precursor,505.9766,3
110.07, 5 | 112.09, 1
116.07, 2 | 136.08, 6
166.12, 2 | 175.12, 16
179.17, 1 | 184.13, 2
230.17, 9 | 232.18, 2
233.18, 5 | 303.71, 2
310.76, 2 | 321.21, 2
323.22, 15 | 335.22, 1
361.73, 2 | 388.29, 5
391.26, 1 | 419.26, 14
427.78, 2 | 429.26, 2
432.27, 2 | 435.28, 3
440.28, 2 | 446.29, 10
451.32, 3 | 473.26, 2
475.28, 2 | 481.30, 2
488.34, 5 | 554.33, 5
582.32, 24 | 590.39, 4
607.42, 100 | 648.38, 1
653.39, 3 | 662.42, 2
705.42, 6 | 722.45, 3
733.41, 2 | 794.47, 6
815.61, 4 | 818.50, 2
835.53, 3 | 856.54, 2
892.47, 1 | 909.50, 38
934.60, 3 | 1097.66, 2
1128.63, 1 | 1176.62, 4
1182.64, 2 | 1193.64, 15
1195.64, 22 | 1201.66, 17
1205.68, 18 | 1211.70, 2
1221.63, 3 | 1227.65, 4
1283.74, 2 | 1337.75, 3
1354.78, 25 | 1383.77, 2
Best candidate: (+304.21)-NYVIDK(+304.21)R 99%
Mods: a TMTpro tag on the N-terminus and a TMTpro tag on K6
Monoisotopic mass: 1514.9066 Da
Mass error: +0.9 ppm
Cleavages seen: 6 of 6
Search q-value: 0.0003
Protein match: Titin (Ttn, A2ASS6)
Protein positions: 25938-25944
Species: Mus musculus
Neutral mass: 1514.908 Da
Residues whose order the peaks leave open: none
Peaks accounted for:
110.07, 5 ? | 112.09, 1 immonium R-NH3
116.07, 2 ? | 136.08, 6 immonium Y
166.12, 2 ? | 175.12, 16 y1
179.17, 1 ? | 184.13, 2 ?
230.17, 9 ? | 232.18, 2 ?
233.18, 5 ? | 303.71, 2 ?
310.76, 2 ? | 321.21, 2 ?
323.22, 15 ? | 335.22, 1 ?
361.73, 2 y3 2+ | 388.29, 5 ?
391.26, 1 a1 | 419.26, 14 b1
427.78, 2 ? | 429.26, 2 ?
432.27, 2 ? | 435.28, 3 ?
440.28, 2 ? | 446.29, 10 ?
451.32, 3 ? | 473.26, 2 ?
475.28, 2 ? | 481.30, 2 ?
488.34, 5 ? | 554.33, 5 a2
582.32, 24 b2 | 590.39, 4 y2-NH3
607.42, 100 y2 | 648.38, 1 ?
653.39, 3 a3 | 662.42, 2 ?
705.42, 6 y3-NH3 | 722.45, 3 y3
733.41, 2 ? | 794.47, 6 b4
815.61, 4 ? | 818.50, 2 y4-NH3
835.53, 3 y4 | 856.54, 2 ?
892.47, 1 b5-NH3 | 909.50, 38 b5
934.60, 3 y5 | 1097.66, 2 y6
1128.63, 1 ? | 1176.62, 4 ?
1182.64, 2 ? | 1193.64, 15 ?
1195.64, 22 ? | 1201.66, 17 ?
1205.68, 18 ? | 1211.70, 2 ?
1221.63, 3 ? | 1227.65, 4 ?
1283.74, 2 ? | 1337.75, 3 ?
1354.78, 25 ? | 1383.77, 2 ?

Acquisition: Source organism: Mus musculus. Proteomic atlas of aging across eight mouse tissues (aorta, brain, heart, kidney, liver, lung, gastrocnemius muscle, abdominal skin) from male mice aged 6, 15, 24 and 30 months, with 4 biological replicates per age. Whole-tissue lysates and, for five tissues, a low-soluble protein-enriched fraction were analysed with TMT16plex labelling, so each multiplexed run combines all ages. Sample details: strain: C57BL/6J; genotype: wild type; mixed in run: ages 6, 15, 24 and 30 months. Cleaved with trypsin. MS used: Orbitrap Fusion Lumos.